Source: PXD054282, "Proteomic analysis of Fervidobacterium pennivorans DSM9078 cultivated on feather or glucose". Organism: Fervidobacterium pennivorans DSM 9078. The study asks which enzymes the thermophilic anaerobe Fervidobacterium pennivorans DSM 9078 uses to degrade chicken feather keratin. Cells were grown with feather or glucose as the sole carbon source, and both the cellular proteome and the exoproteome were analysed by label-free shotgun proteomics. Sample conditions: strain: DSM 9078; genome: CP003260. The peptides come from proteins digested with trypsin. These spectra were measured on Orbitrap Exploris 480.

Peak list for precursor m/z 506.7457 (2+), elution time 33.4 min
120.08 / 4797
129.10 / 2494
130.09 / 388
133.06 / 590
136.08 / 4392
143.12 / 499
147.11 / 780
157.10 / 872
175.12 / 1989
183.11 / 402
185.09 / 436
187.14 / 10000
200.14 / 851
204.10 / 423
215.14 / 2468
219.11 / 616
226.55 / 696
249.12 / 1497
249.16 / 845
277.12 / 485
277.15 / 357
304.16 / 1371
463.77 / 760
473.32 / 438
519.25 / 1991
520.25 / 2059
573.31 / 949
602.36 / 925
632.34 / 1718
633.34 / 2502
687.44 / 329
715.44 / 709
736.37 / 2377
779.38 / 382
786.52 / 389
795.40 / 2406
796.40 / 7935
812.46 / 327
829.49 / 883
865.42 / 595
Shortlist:
  FEYGNNIR [75%]
Assigned peaks: imm(F) = 120.08, imm(Y) = 136.08, y6 = 736.37, y1 = 175.12, a2 = 249.12, y5 = 573.31, y7 = 865.42, b2 = 277.12